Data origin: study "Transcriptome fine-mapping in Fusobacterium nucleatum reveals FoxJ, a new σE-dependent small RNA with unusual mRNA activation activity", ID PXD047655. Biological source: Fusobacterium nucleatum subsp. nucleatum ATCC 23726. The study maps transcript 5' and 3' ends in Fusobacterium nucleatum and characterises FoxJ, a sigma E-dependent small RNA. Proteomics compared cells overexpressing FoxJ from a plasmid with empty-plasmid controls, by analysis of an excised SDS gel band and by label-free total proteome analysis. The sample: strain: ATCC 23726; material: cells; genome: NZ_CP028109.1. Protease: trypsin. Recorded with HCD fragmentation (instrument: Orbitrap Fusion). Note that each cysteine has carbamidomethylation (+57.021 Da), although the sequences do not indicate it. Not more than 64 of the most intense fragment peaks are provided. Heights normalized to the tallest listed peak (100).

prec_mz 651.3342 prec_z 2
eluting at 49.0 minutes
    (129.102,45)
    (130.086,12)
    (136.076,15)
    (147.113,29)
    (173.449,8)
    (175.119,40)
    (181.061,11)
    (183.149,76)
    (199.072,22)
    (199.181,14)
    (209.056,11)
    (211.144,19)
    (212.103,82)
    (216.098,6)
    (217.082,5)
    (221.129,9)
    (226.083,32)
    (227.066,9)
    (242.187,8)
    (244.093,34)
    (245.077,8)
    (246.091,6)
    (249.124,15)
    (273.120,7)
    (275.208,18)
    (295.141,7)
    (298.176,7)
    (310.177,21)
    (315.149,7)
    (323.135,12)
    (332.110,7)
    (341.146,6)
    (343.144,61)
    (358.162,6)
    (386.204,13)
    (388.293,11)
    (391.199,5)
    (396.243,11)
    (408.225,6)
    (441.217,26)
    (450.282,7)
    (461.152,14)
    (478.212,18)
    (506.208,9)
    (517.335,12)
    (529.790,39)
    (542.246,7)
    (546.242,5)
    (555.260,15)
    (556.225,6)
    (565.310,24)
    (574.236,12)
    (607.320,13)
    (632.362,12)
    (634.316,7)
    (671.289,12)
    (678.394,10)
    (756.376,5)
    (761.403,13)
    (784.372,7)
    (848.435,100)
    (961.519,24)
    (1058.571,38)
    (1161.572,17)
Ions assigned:
147.113: y1 +K
275.208: y2 +K
388.293: y3 +L
517.335: y4 +E
632.362: y5 +D
761.403: y6 +E
848.435: y7 +S
961.519: y8 +I
1058.571: y9 +P
529.790: y9^2
244.093: b2 +EN
341.146: b3 +P
129.102: y1-H2O
130.086: y1-NH3
226.083: b2-H2O
227.066: b2-NH3
323.135: b3-H2O
216.098: a2
298.176: PIS internal
332.110: SED internal
358.162: DEL internal
461.152: SEDE internal
542.246: PISED internal
671.289: PISEDE internal
Leading candidate: ENPISEDELKK (0.99)
Modifications: none; Formula: C55H92N14O22; Precursor error: +2.1 ppm; Share of listed intensity explained: 43%; Bonds covered: 9 of 10; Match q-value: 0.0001; From protein: Ribosome-recycling factor (frr, Q8R5Z9); Protein positions: 150-160; Precursor neutral mass: 1300.654 Da; Order taken from the database: E1-N2